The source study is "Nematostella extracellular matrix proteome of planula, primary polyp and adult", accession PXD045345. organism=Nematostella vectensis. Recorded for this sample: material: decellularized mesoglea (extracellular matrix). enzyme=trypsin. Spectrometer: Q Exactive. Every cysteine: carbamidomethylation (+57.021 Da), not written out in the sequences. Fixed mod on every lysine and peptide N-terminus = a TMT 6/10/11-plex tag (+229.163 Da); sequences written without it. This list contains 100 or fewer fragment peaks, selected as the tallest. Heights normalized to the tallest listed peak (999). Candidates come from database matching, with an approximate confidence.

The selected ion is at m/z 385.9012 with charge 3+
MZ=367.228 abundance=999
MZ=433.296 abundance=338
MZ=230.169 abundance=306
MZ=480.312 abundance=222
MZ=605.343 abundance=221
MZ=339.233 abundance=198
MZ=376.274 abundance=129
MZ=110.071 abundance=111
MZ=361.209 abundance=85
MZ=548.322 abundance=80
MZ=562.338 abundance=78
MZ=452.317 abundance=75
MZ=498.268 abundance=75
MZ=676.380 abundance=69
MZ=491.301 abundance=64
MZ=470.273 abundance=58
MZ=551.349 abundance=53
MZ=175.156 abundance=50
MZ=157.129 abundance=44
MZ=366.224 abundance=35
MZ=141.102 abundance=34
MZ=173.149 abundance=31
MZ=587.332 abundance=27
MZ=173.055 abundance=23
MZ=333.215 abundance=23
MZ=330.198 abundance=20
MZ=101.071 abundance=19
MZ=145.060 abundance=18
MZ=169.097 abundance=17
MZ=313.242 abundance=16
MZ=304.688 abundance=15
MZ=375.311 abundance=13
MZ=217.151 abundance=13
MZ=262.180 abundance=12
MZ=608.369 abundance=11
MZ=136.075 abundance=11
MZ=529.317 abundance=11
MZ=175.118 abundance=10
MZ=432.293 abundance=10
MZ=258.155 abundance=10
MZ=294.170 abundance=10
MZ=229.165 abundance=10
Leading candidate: HLAGDGK 99%
Modifications: only the fixed ones
Chemical formula: C45[13C]8H88N12[15N]2O14
Calculated mass: 1154.6814 Da
Error: +0.4 ppm
Share of listed intensity explained: 80%
Bonds covered: 6 of 6
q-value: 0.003
Termini: one end was not made by the enzyme
Order taken from the database: none
Marked peaks: 376.274 y1, 433.296 y2, 217.151 y2++, 548.322 y3, 605.343 y4, 676.380 y5, 367.228 b1, 480.312 b2, 551.349 b3, 608.369 b4, 304.688 b4++, 587.332 y4-H2O, 294.170 y4-H2O++, 339.233 a1, 452.317 a2, 145.060 int(GD-CO), 173.055 int(GD), 110.071 immonium H, 230.169 cleaved tag